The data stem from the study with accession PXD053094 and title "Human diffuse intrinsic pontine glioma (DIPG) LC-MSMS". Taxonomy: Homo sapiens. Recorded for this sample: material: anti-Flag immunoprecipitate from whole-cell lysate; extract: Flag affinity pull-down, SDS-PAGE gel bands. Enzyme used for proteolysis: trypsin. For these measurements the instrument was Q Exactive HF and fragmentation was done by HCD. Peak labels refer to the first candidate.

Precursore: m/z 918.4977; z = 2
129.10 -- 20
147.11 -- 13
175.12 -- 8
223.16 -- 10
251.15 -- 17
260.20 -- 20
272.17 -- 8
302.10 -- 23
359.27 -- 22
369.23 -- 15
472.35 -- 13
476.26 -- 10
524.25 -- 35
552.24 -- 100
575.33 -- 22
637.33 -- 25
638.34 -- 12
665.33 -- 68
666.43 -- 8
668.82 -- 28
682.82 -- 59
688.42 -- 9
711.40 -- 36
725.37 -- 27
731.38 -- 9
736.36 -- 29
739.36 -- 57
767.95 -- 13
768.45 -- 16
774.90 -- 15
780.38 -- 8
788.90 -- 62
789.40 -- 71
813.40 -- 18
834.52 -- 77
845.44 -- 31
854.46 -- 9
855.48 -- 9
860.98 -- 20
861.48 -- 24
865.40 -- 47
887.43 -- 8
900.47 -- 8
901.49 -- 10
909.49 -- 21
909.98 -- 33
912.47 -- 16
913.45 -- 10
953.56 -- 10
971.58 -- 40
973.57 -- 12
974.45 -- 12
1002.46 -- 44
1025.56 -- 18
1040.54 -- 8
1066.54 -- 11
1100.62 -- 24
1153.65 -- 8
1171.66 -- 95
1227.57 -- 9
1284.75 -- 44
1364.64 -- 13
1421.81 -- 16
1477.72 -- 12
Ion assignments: 552.24 b5, 1171.66 y11, 834.52 y8, 789.40 b15++ M+1, 665.33 b6, 788.90 b15++, 682.82 b13++, 739.36 b14++, 865.40 b8, 1284.75 y12, 1002.46 b9, 971.58 y9, 711.40 y13++, 524.25 a5, 909.98 precursor-NH3++, 845.44 b16++, 736.36 b7, 637.33 a6, 1100.62 y10, 861.48 y16++ M+1, 302.10 b3, 359.27 y3, 575.33 int. PAGHLV, 909.49 precursor-H2O++, 860.98 y16++, 129.10 y1-H2O, 260.20 y2, 251.15 int. LH, 768.45 y14++ M+1, 1421.81 y13, 472.35 y4, 767.95 y14++, 147.11 y1, 1364.64 b13, 1477.72 b14, 476.26 int. PAGHL, 223.16 int. LH-CO, 1227.57 b12, 1153.65 y11-H2O, 666.43 y6
Candidates, best first: {"DGELHIAEHPAGHLVLK": "high"}
Mods: none
Chemical formula: C82H130N24O24
Mass error: +6.5 ppm
Matched intensity: 81%
Cleavages seen: 14 of 16
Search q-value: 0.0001
Protein: Pumilio homolog 3 (PUM3, Q15397)
Order taken from the database: G2-E3, P10-A11